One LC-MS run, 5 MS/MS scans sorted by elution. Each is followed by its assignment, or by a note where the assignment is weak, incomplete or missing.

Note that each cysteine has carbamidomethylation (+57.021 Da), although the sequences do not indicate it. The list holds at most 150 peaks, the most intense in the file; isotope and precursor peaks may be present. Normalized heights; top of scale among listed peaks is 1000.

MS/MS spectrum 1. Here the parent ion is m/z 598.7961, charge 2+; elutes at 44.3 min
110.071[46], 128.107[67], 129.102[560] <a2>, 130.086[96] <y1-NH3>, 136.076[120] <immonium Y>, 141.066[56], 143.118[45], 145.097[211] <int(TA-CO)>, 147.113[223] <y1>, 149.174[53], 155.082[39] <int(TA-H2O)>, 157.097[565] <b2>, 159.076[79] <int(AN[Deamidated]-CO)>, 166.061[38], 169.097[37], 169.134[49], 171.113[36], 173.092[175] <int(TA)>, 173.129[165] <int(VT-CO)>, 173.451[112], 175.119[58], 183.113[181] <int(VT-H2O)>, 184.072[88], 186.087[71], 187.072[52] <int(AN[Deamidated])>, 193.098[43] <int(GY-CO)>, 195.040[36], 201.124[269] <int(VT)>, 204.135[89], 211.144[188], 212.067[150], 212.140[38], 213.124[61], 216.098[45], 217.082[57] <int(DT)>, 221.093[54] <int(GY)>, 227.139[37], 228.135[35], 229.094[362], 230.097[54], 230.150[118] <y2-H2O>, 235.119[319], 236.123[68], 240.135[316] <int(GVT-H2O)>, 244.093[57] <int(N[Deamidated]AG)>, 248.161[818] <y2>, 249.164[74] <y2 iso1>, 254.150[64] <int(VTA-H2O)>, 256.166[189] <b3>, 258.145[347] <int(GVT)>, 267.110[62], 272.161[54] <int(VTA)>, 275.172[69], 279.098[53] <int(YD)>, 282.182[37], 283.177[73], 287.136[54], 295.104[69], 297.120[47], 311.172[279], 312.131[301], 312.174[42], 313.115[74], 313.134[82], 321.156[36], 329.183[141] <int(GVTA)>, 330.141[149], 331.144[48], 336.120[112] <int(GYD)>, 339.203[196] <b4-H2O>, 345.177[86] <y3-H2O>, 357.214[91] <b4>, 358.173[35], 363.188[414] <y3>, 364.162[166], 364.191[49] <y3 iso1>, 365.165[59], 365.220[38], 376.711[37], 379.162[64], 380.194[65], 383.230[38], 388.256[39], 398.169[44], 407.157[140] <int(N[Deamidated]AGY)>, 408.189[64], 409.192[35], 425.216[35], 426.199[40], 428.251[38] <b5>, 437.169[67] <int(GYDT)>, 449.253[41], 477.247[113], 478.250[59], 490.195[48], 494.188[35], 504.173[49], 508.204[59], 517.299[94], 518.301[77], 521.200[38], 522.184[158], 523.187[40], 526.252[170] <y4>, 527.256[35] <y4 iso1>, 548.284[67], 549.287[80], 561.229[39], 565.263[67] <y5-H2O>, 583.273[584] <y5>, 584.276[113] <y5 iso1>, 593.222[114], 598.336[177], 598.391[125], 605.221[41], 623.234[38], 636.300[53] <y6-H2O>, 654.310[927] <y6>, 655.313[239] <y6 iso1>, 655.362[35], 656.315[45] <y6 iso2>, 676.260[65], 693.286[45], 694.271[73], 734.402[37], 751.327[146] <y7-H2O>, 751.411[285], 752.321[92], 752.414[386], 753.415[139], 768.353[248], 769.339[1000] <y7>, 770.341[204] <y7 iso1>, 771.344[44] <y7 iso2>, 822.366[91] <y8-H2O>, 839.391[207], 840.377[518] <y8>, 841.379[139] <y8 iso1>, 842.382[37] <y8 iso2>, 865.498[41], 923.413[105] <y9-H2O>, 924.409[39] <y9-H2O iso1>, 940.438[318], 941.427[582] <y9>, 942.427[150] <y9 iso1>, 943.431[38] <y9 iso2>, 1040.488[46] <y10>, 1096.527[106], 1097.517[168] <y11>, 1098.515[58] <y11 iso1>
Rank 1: VGVTAN[Deamidated]AGYDTK
ID confidence: fairly high
Intensity explained: 60%

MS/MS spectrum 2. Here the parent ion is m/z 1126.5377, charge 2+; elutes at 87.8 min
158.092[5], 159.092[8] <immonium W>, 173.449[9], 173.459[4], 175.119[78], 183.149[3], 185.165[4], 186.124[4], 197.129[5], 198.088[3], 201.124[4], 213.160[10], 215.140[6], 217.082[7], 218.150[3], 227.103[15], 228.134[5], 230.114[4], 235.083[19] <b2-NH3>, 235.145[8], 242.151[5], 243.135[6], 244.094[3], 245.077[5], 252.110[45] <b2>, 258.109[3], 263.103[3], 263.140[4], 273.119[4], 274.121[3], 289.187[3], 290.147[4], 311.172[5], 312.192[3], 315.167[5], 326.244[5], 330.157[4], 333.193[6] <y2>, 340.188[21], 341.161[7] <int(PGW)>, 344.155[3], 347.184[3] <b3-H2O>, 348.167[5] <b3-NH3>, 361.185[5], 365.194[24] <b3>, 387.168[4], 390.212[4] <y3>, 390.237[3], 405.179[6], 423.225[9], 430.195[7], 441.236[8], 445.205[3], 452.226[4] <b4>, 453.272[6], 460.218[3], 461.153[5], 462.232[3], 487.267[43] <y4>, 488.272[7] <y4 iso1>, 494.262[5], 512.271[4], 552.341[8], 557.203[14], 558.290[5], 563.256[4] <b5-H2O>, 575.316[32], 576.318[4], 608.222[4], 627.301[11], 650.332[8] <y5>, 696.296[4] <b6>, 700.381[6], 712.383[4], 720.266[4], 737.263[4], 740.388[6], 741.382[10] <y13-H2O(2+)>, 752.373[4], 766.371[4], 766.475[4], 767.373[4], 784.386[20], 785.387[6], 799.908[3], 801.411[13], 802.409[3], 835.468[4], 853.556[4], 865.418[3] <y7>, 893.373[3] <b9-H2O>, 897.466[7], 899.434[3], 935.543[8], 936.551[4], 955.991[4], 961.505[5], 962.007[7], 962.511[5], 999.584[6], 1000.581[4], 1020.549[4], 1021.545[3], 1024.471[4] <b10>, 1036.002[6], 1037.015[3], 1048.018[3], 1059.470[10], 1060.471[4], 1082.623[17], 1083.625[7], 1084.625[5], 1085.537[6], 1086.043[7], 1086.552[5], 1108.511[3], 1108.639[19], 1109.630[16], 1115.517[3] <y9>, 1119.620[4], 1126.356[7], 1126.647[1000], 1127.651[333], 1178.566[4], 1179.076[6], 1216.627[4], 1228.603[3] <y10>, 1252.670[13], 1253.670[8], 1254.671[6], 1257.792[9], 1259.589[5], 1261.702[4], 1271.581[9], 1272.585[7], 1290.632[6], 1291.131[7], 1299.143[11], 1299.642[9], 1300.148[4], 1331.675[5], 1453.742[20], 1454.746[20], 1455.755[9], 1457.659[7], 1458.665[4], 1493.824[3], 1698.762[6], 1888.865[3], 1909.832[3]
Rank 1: NHLSEN[Deamidated]GSAILSYNTYPGWK
ID confidence: fairly high
Intensity explained: 9%
Organism: Fusobacterium nucleatum

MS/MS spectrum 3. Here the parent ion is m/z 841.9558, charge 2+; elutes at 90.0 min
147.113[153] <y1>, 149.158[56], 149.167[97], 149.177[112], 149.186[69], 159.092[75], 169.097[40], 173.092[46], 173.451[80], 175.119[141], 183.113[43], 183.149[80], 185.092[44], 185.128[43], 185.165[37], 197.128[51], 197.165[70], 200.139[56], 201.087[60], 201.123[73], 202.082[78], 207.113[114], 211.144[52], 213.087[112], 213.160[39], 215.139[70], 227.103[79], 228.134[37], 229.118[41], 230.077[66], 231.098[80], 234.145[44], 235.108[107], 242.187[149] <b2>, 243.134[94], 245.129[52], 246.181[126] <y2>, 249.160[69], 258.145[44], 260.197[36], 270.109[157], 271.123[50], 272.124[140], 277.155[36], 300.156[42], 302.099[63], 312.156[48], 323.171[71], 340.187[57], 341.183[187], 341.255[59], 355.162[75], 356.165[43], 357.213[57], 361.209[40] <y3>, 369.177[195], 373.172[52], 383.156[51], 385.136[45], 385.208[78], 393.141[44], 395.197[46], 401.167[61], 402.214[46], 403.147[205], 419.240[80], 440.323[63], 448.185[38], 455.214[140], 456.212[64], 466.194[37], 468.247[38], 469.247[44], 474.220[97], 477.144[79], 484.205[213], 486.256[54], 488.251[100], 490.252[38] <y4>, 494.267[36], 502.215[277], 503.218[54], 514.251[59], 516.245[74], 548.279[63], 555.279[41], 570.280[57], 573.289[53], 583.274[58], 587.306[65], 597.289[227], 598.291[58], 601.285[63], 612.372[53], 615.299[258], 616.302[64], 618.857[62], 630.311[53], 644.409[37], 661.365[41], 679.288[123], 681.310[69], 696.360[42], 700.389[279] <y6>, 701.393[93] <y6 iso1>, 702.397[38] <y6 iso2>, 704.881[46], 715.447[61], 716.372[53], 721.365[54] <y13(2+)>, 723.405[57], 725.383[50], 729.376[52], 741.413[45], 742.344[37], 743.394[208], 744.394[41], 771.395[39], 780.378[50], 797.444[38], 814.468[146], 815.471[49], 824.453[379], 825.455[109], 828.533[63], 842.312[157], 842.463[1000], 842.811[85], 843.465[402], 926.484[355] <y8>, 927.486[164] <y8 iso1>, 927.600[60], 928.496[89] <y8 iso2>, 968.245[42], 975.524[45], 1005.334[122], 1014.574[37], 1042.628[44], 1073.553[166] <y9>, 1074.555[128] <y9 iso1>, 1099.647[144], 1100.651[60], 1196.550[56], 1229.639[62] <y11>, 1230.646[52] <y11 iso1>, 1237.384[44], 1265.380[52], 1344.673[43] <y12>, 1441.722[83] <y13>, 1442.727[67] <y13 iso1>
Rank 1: KIPN[Deamidated]GVFPEPLEDVK
ID confidence: low

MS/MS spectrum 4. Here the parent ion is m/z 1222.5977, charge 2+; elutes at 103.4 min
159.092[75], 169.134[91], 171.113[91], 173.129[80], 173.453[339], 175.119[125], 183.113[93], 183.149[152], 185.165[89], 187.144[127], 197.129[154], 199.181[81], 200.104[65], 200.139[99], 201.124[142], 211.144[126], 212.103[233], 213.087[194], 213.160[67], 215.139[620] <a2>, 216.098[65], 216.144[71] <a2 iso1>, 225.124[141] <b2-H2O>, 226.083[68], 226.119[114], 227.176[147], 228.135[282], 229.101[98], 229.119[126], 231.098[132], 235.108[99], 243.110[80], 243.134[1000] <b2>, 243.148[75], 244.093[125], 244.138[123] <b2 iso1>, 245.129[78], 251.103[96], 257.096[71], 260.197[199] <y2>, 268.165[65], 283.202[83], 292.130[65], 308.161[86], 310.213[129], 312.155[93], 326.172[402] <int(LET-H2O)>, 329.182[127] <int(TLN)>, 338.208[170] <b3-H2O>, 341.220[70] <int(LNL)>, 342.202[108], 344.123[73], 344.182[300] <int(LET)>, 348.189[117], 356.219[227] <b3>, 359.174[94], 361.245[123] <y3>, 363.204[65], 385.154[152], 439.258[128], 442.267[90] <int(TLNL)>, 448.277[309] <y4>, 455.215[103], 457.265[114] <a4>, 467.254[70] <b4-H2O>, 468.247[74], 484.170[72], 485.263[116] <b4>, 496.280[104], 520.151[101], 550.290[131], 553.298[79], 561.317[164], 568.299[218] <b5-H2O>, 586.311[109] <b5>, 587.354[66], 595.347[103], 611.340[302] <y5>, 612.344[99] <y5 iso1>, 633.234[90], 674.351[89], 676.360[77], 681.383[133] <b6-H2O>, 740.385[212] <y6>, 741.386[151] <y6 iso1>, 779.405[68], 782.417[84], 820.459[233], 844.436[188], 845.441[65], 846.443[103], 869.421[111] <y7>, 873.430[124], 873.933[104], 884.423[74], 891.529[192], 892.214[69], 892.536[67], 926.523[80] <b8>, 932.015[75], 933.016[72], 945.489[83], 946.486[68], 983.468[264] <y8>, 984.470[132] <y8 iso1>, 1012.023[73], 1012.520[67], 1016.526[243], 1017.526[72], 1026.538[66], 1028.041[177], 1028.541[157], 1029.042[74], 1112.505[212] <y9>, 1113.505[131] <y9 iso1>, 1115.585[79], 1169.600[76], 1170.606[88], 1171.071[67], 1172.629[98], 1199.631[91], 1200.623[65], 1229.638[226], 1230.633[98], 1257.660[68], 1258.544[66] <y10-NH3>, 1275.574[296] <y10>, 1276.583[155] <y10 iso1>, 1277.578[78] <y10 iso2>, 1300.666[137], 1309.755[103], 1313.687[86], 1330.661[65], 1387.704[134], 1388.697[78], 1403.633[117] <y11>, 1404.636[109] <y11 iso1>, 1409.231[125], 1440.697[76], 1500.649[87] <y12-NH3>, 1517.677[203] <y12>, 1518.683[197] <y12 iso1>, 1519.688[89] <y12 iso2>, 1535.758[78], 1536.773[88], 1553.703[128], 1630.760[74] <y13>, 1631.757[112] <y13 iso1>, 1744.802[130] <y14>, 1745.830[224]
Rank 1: ELLETLNLNQYENEEYSTLK selected as M+1
ID confidence: high
Intensity explained: 42%
Organism: Fusobacterium nucleatum

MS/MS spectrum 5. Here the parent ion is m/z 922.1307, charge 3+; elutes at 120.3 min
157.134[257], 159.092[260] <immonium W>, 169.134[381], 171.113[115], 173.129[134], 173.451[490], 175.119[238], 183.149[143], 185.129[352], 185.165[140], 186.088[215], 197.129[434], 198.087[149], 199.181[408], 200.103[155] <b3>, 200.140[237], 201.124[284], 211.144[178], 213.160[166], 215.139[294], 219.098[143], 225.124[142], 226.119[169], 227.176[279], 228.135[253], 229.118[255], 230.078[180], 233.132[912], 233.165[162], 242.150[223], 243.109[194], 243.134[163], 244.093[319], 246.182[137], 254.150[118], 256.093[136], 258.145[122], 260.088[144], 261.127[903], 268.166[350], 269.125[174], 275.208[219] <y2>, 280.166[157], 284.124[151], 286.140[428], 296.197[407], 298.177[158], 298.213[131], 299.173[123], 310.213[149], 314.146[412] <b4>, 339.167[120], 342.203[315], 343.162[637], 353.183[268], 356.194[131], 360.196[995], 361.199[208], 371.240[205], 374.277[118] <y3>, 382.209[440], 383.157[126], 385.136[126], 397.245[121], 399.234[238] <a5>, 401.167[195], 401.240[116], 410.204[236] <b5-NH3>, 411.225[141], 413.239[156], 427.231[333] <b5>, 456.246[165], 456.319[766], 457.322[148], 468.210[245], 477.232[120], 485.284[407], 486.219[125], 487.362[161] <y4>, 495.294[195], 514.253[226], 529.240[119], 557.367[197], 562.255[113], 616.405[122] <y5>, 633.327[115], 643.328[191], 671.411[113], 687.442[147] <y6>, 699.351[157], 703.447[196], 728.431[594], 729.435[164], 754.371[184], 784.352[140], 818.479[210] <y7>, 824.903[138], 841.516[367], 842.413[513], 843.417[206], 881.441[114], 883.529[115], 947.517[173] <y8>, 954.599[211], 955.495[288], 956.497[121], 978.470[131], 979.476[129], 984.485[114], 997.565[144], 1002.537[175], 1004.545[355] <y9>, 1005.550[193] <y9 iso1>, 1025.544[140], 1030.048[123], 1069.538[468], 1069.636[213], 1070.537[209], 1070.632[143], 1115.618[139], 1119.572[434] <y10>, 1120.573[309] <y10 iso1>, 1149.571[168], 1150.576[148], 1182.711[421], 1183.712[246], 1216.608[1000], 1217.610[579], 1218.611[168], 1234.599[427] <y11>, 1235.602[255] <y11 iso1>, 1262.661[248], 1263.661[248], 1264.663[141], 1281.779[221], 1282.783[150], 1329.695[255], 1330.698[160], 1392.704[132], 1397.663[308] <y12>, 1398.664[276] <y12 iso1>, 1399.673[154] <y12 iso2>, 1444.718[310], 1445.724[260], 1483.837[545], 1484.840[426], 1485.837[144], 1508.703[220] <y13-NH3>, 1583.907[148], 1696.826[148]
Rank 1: AGANIINDIWGLQYDN[Deamidated]GEMAELVKK selected as M+1
ID confidence: fairly high
Intensity explained: 15%
Organism: Fusobacterium nucleatum

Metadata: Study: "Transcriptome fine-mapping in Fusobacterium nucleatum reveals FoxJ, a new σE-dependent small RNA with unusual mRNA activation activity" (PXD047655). Taxonomy: Fusobacterium nucleatum subsp. nucleatum ATCC 23726. Gel band excision with in-gel trypsin digestion, or reduction/alkylation, acetone precipitation, Lys-C/trypsin digestion of total protein; nanoLC-MS/MS on Orbitrap Fusion ETD with EASY-nLC 1000; MaxQuant label-free quantification. The sample: strain: ATCC 23726; material: cells; genome: NZ_CP028109.1. The peptides come from proteins digested with trypsin. Recorded with HCD fragmentation (instrument: Orbitrap Fusion).